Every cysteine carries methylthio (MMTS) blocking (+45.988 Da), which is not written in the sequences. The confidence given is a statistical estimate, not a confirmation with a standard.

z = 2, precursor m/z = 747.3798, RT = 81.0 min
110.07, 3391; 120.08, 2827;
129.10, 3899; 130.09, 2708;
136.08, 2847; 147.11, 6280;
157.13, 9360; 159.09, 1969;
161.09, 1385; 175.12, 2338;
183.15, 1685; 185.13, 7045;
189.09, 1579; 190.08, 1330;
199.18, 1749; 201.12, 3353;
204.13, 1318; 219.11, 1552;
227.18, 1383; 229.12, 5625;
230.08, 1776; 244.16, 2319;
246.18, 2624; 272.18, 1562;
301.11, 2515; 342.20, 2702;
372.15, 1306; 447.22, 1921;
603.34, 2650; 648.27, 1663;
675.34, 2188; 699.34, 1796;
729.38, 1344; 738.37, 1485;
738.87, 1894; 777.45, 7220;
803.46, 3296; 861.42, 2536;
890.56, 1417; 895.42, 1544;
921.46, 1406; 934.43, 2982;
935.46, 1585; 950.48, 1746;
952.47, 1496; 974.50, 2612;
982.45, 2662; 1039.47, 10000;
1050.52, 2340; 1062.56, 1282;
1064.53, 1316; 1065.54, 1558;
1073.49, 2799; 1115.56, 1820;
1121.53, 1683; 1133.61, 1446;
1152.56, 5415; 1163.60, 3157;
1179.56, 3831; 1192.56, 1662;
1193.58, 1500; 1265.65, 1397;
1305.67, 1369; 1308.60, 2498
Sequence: EVILGSSEEDFIR (0.98)
Chemical formula: C65H104N16O24
Calculated mass: 1492.7409 Da
Protein: 1-phosphatidylinositol 3-phosphate 5-kinase (Pikfyve, A0A8I5YBG1)
Protein positions: 1866-1878
Organism: Rattus norvegicus
Observed mass: 1492.745 Da
Residues whose order the peaks leave open: E1-V2, S7-I12
Peaks accounted for: 120.08 [immonium F], 175.12 [y1], 201.12 [a2], 229.12 [b2], 342.20 [b3], 738.37 [p-H2O 2+], 738.87 [p-NH3 2+], 895.42 [y7], 982.45 [y8], 1039.47 [y9], 1152.56 [y10], 1265.65 [y11]

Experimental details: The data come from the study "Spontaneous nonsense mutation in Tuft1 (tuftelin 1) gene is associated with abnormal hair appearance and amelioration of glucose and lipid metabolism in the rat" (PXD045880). Organism of origin: Rattus norvegicus. Sample conditions: strain: BXH6 recombinant inbred; material: liver; genotype: wild type. Protease: trypsin. Spectra were recorded on Orbitrap Exploris 480 using HCD fragmentation.